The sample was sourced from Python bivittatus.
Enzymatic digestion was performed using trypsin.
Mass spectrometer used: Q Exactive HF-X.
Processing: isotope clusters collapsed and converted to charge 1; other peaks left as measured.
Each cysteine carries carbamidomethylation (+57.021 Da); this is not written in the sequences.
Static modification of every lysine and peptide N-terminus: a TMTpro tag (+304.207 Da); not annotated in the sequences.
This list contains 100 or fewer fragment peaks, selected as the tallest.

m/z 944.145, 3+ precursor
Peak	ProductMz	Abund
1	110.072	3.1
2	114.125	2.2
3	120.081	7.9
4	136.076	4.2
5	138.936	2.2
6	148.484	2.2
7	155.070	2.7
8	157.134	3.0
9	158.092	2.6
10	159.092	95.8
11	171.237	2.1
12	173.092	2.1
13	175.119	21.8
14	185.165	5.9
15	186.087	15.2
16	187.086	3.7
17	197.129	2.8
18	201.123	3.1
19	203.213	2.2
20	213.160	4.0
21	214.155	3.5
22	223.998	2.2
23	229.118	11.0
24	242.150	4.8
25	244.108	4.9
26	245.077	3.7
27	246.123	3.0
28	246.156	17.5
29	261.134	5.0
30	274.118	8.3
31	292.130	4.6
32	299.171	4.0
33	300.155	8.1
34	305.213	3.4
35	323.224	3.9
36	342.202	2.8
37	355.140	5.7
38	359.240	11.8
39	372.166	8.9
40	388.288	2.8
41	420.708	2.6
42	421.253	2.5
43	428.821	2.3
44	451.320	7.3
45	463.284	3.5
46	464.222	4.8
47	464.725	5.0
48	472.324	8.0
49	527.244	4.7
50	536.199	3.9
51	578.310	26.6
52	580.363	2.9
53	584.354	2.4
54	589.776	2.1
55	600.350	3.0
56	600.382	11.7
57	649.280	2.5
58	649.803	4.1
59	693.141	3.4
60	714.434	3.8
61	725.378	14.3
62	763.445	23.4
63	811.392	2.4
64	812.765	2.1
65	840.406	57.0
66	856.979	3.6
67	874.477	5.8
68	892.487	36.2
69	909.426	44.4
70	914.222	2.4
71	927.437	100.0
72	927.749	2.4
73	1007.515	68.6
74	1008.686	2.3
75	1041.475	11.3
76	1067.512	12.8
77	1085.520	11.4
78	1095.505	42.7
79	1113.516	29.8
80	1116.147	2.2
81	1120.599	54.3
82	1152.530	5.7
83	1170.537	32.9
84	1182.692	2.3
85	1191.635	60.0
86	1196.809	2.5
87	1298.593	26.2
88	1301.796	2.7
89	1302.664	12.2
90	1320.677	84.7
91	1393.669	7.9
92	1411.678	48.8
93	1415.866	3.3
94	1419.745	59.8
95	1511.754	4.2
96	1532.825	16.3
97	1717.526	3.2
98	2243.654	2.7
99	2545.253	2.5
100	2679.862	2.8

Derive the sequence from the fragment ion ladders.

Neutral mass 2829.413 Da (precursor m/z 944.145, 3+).

y fragments, read from the C-terminus, starting with one water and one proton (19.018):
y1 175.119: +156.101 = R
y2 246.156: +71.037 = A
y3 359.240: +113.084 = L/I
y4 472.324: +113.084 = L/I
y5 600.382: +128.058 = Q
y6 763.445: +163.063 = Y
y7 892.487: +129.042 = E
y8 1007.515: +115.028 = D
y9 1120.599: +113.084 = L/I
y10 1191.635: +71.036 = A
y11 1320.677: +129.042 = E
y12 1419.745: +99.068 = V
y13 1532.825: +113.080 = L/I
Going from the last y ion to the whole peptide (MH+): 1297.60 = a gap that this step does not resolve

Stepping through the b ions from the N-terminus, beginning from a proton (1.007):
b2 463.284: +462.277 = a gap (could be A + S, or G + T, after taking off the terminal +304.21, in either order)
b3 578.310: +115.026 = D
b4 725.378: +147.068 = F
b5 840.406: +115.028 = D
b6 927.437: +87.031 = S
b7 1113.516: +186.079 = W
b8 1170.537: +57.021 = G
b9 1298.593: +128.056 = Q
b10 1411.678: +113.085 = L/I

So far the sequence reads {462.277}DFDSWGQLVEALDEYQLLAR, with masses in place of the unread parts. L stands for leucine or isoleucine, which have the same mass.

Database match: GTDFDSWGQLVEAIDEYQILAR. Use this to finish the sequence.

[TMTpro]-GT weighs 462.276, for the gap of 462.277.
Peptide mass: 2829.415 Da (calculated).

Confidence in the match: almost certain, 99%
Matched peaks: F immonium (120.081) | Y immonium (136.076) | y1-NH3 (158.092) | W immonium (159.092) | y1 (175.119) | LV-CO internal (185.165) | GQ internal (186.087) | VE-CO internal (201.123) | LV internal (213.160) | QL-CO internal (214.155) | VE internal (229.118) | QL internal (242.150) | WG internal (244.108) | DE internal (245.077) | SW-CO internal (246.123) | y2 (246.156) | SW internal (274.118) | YQ internal (292.130) | GQL internal (299.171) | VEA internal (300.155) | tag ion (305.213) | LVE internal (342.202) | y3 (359.240) | WGQ internal (372.166) | b2 (463.284) | y4 (472.324) | DEYQ internal (536.199) | b3 (578.310) | y5 (600.382) | b4 (725.378) | y6 (763.445) | b5 (840.406) | y7-H2O (874.477) | y7 (892.487) | b6-H2O (909.426) | b6 (927.437) | y8 (1007.515) | a7 (1085.520) | b7-H2O (1095.505) | b7 (1113.516) | y9 (1120.599) | b8-H2O (1152.530) | b8 (1170.537) | y10 (1191.635) | b9 (1298.593) | y11-H2O (1302.664) | y11 (1320.677) | b10-H2O (1393.669) | b10 (1411.678) | y12 (1419.745) | y13 (1532.825)